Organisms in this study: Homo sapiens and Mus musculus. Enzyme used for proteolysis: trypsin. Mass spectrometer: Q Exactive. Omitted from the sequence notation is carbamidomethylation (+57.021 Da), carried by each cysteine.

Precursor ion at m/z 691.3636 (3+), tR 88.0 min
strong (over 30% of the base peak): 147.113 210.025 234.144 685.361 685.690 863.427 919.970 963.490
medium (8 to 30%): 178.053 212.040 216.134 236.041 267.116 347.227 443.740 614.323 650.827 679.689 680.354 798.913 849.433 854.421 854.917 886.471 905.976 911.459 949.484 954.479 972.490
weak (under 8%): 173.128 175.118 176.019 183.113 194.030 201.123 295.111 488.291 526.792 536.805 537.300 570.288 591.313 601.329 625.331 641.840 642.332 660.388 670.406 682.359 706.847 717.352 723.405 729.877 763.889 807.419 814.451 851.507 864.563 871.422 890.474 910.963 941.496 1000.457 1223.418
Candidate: QSRLEQEEQQRLAELSK
Conf.: very high, 99%
Modifications: none | Chemical formula: C85H146N28O32 | Theoretical neutral mass: 2071.0658 Da | Error: +1.5 ppm | Explained intensity: 61% | Cleavages seen: 8 of 16 | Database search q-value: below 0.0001 | Observed mass: 2071.069 Da | Order not fixed by the main ion series: Q1-E5, Q6-E7, Q9-R11, L12-A13
Assignments: y1 = 147.11; internal LS-CO = 173.13; internal LS-H2O = 183.11; internal LS = 201.12; y2-H2O = 216.13; y2 = 234.14; y3 = 347.23; y9++ = 536.81; y10++ = 601.33; b5 = 614.32; y6 = 660.39; parent-H2O+++ = 685.36; parent-NH3+++ = 685.69; b11++ = 706.85; y12++ = 729.88; b13++ = 798.91; b14-H2O++ = 854.42; b14-NH3++ = 854.92; b14++ = 863.43; b7 = 871.42; b15-H2O++ = 910.96; b15-NH3++ = 911.46; b15++ = 919.97; b16-H2O++ = 954.48; b16++ = 963.49; b8 = 1000.46